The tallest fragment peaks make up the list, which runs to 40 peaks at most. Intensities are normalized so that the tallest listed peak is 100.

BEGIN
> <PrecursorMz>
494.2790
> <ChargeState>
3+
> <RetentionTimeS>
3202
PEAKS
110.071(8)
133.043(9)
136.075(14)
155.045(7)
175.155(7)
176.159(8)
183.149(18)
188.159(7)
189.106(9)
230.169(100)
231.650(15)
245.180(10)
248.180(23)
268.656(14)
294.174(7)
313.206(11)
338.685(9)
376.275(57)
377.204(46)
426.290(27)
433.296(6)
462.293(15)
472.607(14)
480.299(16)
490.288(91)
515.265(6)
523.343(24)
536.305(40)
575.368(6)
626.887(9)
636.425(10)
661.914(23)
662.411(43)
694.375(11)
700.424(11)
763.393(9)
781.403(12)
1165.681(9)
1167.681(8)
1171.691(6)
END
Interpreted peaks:
m/z 133.043: Imm-C(cam)
m/z 230.169: whole tag
m/z 268.656: y2^2
m/z 338.685: y4-18^2
m/z 376.275: y1
m/z 377.204: b1
m/z 426.290: b2-64
m/z 462.293: a2
m/z 490.288: b2
m/z 523.343: b3-64
m/z 536.305: y2
m/z 636.425: b4-64
m/z 694.375: y4
m/z 700.424: b4
m/z 763.393: y5-18
m/z 781.403: y5
Best candidate: (+229.16)-M(+15.99)LPISGTC(+57.02)K(+229.16) 0.99
Modifications: a TMT 6/10/11-plex tag on the N-terminus, oxidation on M1, carbamidomethylation on C8 and a TMT 6/10/11-plex tag on K9
Formula: C58[13C]8H115N13[15N]2O18S2
Calculated monoisotopic mass: 1479.8195 Da
Intensity explained: 63%
Backbone bonds with an ion: 6 of 8

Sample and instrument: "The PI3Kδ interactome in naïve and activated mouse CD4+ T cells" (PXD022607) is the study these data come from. Sample from Mus musculus. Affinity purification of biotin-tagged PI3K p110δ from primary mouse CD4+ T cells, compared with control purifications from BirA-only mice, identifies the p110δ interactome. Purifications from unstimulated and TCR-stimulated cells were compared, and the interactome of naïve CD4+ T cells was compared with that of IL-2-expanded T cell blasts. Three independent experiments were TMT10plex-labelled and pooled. The sample: material: CD4+ T cell blasts; extract: streptavidin affinity purification; mixed: p110δ-AviTag vs control pull-down, unstimulated vs TCR-stimulated. Digestion of the proteins employed trypsin. Mass spectrometer Q Exactive Plus, fragmentation HCD.